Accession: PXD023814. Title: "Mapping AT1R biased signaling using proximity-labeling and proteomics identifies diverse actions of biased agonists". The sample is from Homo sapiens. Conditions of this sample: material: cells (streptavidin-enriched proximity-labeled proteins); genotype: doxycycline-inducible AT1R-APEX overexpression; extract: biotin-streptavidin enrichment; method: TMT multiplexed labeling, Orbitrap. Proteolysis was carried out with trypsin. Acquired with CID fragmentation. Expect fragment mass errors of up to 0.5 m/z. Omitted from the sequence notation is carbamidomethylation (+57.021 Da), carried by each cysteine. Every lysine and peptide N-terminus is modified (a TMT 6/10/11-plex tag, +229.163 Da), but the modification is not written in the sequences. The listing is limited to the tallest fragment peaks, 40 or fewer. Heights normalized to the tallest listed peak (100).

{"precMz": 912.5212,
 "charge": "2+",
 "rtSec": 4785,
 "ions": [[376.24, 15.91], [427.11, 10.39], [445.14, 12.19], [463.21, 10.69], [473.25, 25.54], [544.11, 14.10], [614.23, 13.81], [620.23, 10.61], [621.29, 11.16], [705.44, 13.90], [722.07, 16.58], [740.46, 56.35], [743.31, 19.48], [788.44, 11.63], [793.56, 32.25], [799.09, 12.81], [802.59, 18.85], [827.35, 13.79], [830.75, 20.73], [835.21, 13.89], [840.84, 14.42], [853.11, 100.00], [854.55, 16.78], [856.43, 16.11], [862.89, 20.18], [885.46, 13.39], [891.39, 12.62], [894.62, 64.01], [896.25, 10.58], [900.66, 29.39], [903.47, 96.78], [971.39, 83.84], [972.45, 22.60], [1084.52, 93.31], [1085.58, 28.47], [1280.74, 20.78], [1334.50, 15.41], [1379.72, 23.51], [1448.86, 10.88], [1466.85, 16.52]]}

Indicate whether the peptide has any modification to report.
No, there is none to report.

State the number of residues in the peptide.
15 amino acid residues.

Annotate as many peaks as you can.
445.14 y4, 544.11 y5 +V, 740.46 y7 +PV, 614.23 b4, 743.31 b5 +E, 856.43 b6 +I, 971.39 b7 +D, 1084.52 b8 +I, 1280.74 b10 +PV, 1379.72 b11 +V, 1466.85 b12 +S, 802.59 b13++ +H, 1448.86 b12-H2O, 793.56 b13-H2O++, 473.25 a3, 427.11 y4-H2O or y8++, 853.11 y8 or b14++, 903.47 precursor-H2O++, 972.45 b7 13C, 1085.58 b8 13C

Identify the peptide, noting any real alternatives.
- LSAIEIDIPVVSHTT 99%